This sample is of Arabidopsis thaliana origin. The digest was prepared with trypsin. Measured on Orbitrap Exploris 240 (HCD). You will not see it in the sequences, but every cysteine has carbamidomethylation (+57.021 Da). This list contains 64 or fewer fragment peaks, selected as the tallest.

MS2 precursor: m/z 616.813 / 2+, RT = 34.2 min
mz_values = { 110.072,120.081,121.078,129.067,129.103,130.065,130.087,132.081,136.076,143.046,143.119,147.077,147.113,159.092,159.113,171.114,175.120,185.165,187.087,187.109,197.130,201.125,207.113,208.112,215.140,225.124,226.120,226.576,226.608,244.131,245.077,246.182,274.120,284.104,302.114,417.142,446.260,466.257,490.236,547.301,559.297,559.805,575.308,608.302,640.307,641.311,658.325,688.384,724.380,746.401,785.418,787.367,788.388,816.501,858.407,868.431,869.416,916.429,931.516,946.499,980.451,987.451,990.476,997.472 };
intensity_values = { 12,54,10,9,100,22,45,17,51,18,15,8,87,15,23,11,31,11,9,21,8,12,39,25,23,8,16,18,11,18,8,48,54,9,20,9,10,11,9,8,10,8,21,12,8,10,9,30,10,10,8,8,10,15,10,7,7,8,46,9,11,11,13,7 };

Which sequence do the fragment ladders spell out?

Converting the precursor at m/z 616.813 (2+) to neutral mass gives 1231.611 Da.

y series, C-terminal residue first, counted from water plus a proton (19.018):
y1 147.113: +128.095 = K
y2 246.182: +99.069 = V
y4 446.260: +200.078 = a gap (could be A + E, in either order)
y5 575.308: +129.048 = E
y6 688.384: +113.076 = L/I
y8 931.516: +243.132 = a gap (could be D + K, or R + S, in either order)
Remainder from the last y ion to MH+: 301.10 = a gap (could be D + W, in either order)

From the N-terminus, the b series, with one proton (1.007) as its origin:
b2 302.114: +301.107 = a gap (could be D + W, in either order)
b3 417.142: +115.028 = D
b5 658.325: +241.183 = a gap (could be K + L/I, in either order)
b6 787.367: +129.042 = E
b7 858.407: +71.040 = A
b8 987.451: +129.044 = E
The whole peptide (MH+ - H2O) lies 227.16 above the last b ion, matching a gap (could be A + R, or K + V, in either order)

From b 417.142, y 688.384 and the neutral mass: 128.10 = K

The steps fix <gap 301.107>DKLEAEVK, where a mass stands for residues that they leave open. L stands for leucine or isoleucine, which have the same mass.

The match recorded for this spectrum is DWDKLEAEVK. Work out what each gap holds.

DW accounts for the 301.107 gap (calc. 301.106).
The whole peptide comes to 1231.608 Da, against 1231.611 measured.

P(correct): 99%
Interpreted peaks: 129.103 [y1-H2O]; 130.087 [y1-NH3]; 147.113 [y1]; 159.092 [immonium W]; 246.182 [y2]; 274.120 [a2]; 284.104 [b2-H2O]; 302.114 [b2]; 417.142 [b3]; 446.260 [y4]; 466.257 [y8^2]; 559.297 [y9^2]; 575.308 [y5]; 608.302 [parent-NH3^2]; 640.307 [b5-H2O]; 658.325 [b5]; 688.384 [y6]; 787.367 [b6]; 858.407 [b7]; 931.516 [y8]; 987.451 [b8]